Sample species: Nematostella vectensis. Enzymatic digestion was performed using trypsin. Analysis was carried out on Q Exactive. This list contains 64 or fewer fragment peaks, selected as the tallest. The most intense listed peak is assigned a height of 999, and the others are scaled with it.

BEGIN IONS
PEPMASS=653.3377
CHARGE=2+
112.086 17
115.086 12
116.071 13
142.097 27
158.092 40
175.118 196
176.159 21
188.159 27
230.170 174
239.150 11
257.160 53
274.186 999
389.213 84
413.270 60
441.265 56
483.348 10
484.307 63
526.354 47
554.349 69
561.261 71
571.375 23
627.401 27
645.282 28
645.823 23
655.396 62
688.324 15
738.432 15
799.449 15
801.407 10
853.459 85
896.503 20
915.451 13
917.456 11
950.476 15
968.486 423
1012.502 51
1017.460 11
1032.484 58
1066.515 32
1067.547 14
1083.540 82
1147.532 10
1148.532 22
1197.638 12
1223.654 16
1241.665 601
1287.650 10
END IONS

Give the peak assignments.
{"175.118": "y1+", "274.186": "y2+", "389.213": "y3+", "441.265": "b2+", "554.349": "b3+", "655.396": "b4+", "917.456": "b6+", "1032.484": "b7+", "158.092": "y1-NH3+", "257.160": "y2-NH3+", "688.324": "y6-CH4SO+", "801.407": "y7-CH4SO+", "915.451": "y8-CH4SO+", "738.432": "b5-CH4SO+", "853.459": "b6-CH4SO+", "968.486": "b7-CH4SO+", "413.270": "a2+", "526.354": "a3+", "627.401": "a4+", "112.086": "immonium R-NH3", "230.170": "intact tag"}

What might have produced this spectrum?
1. (+229.16)-PNLTM(+15.99)DDVR, probability 99%

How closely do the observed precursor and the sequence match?
Referenced to the computed m/z of 653.3371, the error is +0.8 ppm.